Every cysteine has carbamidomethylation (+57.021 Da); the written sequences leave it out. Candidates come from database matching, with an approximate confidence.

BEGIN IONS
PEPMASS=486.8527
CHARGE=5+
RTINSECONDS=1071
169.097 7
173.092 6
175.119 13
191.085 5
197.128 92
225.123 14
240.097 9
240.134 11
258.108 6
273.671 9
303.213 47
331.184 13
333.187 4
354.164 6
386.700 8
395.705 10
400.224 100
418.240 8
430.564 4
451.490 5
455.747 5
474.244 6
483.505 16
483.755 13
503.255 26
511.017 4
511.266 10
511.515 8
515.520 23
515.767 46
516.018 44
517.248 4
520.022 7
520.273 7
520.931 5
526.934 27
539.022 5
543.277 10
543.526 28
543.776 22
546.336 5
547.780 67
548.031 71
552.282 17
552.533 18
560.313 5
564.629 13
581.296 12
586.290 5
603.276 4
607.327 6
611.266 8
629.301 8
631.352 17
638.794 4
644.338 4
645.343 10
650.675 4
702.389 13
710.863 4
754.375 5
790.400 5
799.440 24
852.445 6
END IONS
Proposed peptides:
  (-17.03)-QIEQEKLASMKKQDEDKDKR (99%)
PTMs: cyclisation to pyroglutamate on the N-terminus
Chemical formula: C101H172N30O37S
Calculated monoisotopic mass: 2429.2220 Da
Precursor error: +2.1 ppm
Cleavages seen: 16 of 19
From protein: Serine/arginine repetitive matrix protein 1 (SRRM1, Q8IYB3)
Residues: 135-154
Neutral mass: 2429.227 Da
Order not fixed by the main ion series: Q1-I2, Q4-E5, Q13-D14
Ions assigned: 175.119: y1; 197.128: a2; 225.123: b2; 240.097: internal EQ-H2O; 258.108: internal EQ; 273.671: y4(2+); 303.213: y2; 331.184: y5(2+); 354.164: b3; 386.700: y6-H2O(2+); 395.705: y6(2+); 418.240: y3; 430.564: y10(3+); 474.244: y11(3+); 503.255: y12(3+); 517.248: y8(2+); 526.934: y13(3+); 546.336: y4; 564.629: y14(3+); 581.296: y9(2+); 607.327: y15(3+); 611.266: b5; 644.338: y5-NH3; 645.343: y10(2+); 710.863: y11(2+); 754.375: y12(2+); 790.400: y6; 852.445: b7
Likely co-fragmented peptide: TAPAANLASR/2 at m/z 486.27, with 173.092: b2; 333.187: y3; 560.313: y5; 631.352: y6; 702.389: y7; 799.440: y8

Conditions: The origin of the sample is Homo sapiens. Sample conditions: strain: HEK293T; material: cells. Peptides were generated by digestion with trypsin. Dissociation method: HCD.